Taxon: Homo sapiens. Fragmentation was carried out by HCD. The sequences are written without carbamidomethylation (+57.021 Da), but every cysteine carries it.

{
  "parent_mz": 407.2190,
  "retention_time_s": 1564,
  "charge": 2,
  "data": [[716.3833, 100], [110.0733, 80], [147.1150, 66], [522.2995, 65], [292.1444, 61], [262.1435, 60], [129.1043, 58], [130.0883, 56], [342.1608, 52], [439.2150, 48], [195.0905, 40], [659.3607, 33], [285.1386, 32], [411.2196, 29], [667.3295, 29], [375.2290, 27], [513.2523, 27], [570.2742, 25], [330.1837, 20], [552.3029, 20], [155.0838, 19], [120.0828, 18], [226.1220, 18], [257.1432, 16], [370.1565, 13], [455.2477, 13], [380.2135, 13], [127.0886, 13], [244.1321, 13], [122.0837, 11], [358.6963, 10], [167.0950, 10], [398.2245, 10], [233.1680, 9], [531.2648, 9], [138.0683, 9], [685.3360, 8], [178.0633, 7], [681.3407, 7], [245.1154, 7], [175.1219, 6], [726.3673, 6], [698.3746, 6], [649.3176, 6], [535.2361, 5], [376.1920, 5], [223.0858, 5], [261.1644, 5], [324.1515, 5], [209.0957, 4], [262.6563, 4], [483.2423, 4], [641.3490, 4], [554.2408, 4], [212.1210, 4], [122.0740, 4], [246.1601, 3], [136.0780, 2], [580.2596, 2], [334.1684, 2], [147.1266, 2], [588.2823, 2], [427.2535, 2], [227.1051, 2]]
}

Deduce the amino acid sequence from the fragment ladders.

For precursor m/z 407.2190 and charge 2+: neutral mass 812.423 Da.

For the y series, read from the C-terminus and start from water plus a proton (19.018):
y1 147.1150: +128.0972 = K
y2 262.1435: +115.0285 = D
y3 375.2290: +113.0855 = L/I
y4 522.2995: +147.0705 = F
y5 659.3607: +137.0612 = H
y6 716.3833: +57.0226 = G
Step from the final y ion to the whole peptide (MH+): 97.05 = P

b ions read from the N-terminal end; the starting point is a proton (1.007):
b2 155.0838: +154.0765 = a gap that could be G + P
b3 292.1444: +137.0606 = H
b4 439.2150: +147.0706 = F
b5 552.3029: +113.0879 = L/I
b6 667.3295: +115.0266 = D
Gap from the last b ion to MH+ - H2O: 128.09 = K

The matched sequence, PGHFLDK, has a theoretical mass of 812.418 Da. The masses do not tell L from I, so that choice is not read from the ladders.

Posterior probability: 0.99
Explained peaks: {"716.38": "y6", "110.07": "imm H", "147.12": "y1", "522.30": "y4", "292.14": "b3", "262.14": "y2", "129.10": "y1-H2O", "130.09": "y1-NH3", "342.16": "int(GHF)", "439.22": "b4", "195.09": "int(GH)", "659.36": "y5", "285.14": "int(HF)", "411.22": "a4", "667.33": "b6", "375.23": "y3", "513.25": "int(HFLD)", "330.18": "y5(2+)", "552.30": "b5", "155.08": "b2", "120.08": "imm F", "257.14": "int(HF-CO)", "455.25": "int(GHFL)", "127.09": "a2", "244.13": "y2-H2O", "358.70": "y6(2+)", "167.10": "int(GH-CO)", "398.22": "int(HFL)", "233.17": "int(FL-CO)", "245.12": "y2-NH3", "698.37": "y6-H2O", "649.32": "b6-H2O", "376.19": "int(FLD)", "261.16": "int(FL)", "641.35": "y5-H2O", "334.17": "b6(2+)"}